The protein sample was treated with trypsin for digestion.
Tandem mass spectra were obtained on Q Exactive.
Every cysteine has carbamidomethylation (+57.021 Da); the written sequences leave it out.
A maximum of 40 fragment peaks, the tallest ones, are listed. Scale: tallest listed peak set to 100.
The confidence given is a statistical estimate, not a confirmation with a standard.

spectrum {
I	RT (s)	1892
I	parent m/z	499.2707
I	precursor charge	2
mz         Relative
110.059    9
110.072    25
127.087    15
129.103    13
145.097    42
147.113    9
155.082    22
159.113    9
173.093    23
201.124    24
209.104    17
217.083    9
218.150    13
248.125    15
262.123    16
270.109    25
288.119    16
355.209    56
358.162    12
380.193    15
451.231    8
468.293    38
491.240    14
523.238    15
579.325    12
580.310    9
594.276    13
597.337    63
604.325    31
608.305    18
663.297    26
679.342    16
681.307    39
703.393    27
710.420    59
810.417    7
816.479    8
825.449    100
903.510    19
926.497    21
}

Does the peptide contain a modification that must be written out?
The answer is no.

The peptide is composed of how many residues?
9 residues.

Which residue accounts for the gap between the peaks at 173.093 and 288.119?
The interval measures 115.026 and matches aspartate (D), residue mass 115.027.

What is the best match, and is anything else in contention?
ATDIEIHAK [99%]

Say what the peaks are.
110.072 [imm(H)] | 129.103 [y1-H2O] | 145.097 [a2] | 147.113 [y1] | 155.082 [b2-H2O] | 173.093 [b2] | 201.124 [y2-NH3] | 209.104 [int HA] | 217.083 [int TD] | 218.150 [y2] | 270.109 [b3-H2O] | 288.119 [b3] | 355.209 [y3] | 358.162 [int DIE] | 380.193 [int EIH] | 451.231 [int EIHA] | 468.293 [y4] | 579.325 [y5-H2O] | 580.310 [y5-NH3] | 597.337 [y5] | 710.420 [y6] | 825.449 [y7] | 926.497 [y8]

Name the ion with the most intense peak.
At m/z 825.449 the ion is y7, which denotes the last 7 residues (DIEIHAK), charge 1+.

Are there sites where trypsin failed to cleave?
No missed cleavages.

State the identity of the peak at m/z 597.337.
m/z 597.337 corresponds to y5, i.e. the last 5 residues (EIHAK), charge 1+.

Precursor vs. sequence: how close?
Calculated m/z: 499.2693; error: +2.8 ppm.